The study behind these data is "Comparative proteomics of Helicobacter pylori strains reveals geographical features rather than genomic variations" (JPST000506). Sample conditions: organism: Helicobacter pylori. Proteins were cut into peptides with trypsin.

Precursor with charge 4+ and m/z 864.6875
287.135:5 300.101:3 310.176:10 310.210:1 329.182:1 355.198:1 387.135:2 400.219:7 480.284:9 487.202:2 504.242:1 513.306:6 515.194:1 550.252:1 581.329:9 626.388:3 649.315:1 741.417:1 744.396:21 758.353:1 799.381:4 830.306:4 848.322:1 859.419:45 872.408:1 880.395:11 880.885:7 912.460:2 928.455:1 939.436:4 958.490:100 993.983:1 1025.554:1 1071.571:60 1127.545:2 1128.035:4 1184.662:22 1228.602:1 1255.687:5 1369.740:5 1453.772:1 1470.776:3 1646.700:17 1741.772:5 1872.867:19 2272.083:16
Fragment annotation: 310.176 (y2); 480.284 (y4); 581.329 (y5); 744.396 (y6); 859.419 (y7); 958.490 (y8); 1071.571 (y9); 1184.662 (y10); 1255.687 (y11); 1369.740 (y12); 1470.776 (y13); 848.322 (b8); 1646.700 (b15); 880.395 (b16²⁺); 1872.867 (b17); 2272.083 (b21); 1453.772 (y13-NH3); 300.101 (b3-H2O); 387.135 (b4-H2O); 515.194 (b5-H2O); 830.306 (b8-H2O); 1741.772 (b16-H2O); 1127.545 (b21-H2O²⁺); 1128.035 (b21-NH3²⁺); 287.135 (internal-TNA); 329.182 (internal-ITN); 400.219 (internal-ITNA); 487.202 (internal-EELD)
ID: EGMSQSNNPSKEELDLIITNALIVDYTGIYK
Certainty: 99%
PTMs: none
Error: +0.9 ppm
Share of listed intensity explained: 91%
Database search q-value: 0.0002